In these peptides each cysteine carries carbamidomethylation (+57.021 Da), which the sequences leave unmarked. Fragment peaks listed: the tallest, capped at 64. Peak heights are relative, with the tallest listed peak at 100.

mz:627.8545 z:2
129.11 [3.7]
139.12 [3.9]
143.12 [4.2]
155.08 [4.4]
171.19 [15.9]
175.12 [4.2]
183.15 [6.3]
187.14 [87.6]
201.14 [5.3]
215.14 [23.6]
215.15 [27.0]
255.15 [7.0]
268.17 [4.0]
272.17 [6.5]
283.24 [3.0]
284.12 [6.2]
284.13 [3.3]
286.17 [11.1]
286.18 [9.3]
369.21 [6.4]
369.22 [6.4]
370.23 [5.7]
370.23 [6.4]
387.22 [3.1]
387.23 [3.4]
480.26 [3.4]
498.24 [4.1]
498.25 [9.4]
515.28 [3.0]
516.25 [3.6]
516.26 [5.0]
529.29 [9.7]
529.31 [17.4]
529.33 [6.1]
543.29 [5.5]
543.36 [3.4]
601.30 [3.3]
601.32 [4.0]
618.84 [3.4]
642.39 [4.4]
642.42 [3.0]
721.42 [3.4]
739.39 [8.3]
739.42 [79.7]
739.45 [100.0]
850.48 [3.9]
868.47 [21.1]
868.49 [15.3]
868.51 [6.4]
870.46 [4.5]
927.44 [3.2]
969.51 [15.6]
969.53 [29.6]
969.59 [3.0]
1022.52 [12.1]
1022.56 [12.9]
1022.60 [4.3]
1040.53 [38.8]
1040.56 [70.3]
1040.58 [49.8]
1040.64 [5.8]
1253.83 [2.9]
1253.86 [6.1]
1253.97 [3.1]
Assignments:
272.17 y2
529.31 y5
642.39 y6
739.45 y7
370.23 y7++
868.49 y8
969.53 y9
1040.58 y10
215.14 b2
286.17 b3
387.22 b4
516.26 b5
870.46 b9
255.15 y2-NH3
850.48 y8-H2O
1022.56 y10-H2O
268.17 b3-H2O
369.22 b4-H2O
498.25 b5-H2O
187.14 a2
618.84 p-H2O++
Potential peptides:
* TIATEPIGSLPR, probability 99%
Mods: none | Calculated monoisotopic mass: 1253.6980 Da | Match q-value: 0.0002 | Source protein: Truncated methionine synthase-like protein (Q8GMI7) | Residues: 2-13 | Taxon: Streptomyces globisporus

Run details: Sample source (organism): Streptomyces globisporus. Streptomyces isolates from the rhizosphere of wild medicinal plants are screened for novel bioactive compounds, with shotgun proteomics used to support discovery and characterization. Isolates were grown in ISP-4 broth for three days and their intracellular proteins were profiled. The sample: material: mycelium; setting: rhizosphere isolate of wild medicinal plants; medium: ISP-4 broth; time: 3 days growth; extract: intracellular proteins, tryptic digest. The digestion used trypsin. Instrument = TripleTOF 5600.